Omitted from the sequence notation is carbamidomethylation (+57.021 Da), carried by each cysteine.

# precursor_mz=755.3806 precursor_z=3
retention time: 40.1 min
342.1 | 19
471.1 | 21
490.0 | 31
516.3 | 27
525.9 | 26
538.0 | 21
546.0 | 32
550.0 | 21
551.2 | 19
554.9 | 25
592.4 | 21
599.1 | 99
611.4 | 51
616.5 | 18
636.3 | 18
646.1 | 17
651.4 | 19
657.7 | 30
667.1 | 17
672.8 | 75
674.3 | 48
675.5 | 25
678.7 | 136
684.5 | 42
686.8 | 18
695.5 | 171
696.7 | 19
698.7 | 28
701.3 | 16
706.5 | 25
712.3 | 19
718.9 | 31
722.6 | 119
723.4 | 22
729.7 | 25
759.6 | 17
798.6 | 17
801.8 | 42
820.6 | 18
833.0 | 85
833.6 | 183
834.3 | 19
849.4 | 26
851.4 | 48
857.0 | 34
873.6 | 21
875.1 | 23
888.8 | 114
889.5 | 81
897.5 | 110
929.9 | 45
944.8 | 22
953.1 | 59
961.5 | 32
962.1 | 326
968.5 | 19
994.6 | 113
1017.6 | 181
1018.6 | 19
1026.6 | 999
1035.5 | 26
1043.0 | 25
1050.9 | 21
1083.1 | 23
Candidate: VIEEQM(ox)EPALEKLSIM(ox)SER
Certainty: high, 99%
Lower-ranked matches: n/a
Modified residues: oxidation on M6 and oxidation on M16 | Molecular formula: C95H162N24O35S2 | Calculated mass: 2263.1076 Da | Mass error: +5.5 ppm | Bond coverage: 9 of 18 | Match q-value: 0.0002 | Species: Mus musculus | Measured neutral mass: 2263.120 Da
What each peak is: 554.9 y9(2+) | 599.1 b5 or y15(3+) | 611.4 y10(2+) | 695.5 y12(2+) | 722.6 y18(3+) | 833.6 y14(2+) | 851.4 y7 | 888.8 y15-18(2+) or y15-17(2+) | 897.5 y15(2+) | 961.5 y8-18 | 962.1 y16(2+) | 1017.6 y17-18(2+) | 1026.6 y17(2+) | 1083.1 y18(2+)

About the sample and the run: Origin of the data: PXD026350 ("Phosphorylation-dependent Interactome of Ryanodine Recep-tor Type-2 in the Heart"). Organism of origin: Mus musculus. Experimental condition: material: heart ventricle lysate. Protease used: trypsin. Instrument: LTQ Orbitrap Discovery, CID. Fragment m/z values are accurate only to about 0.5.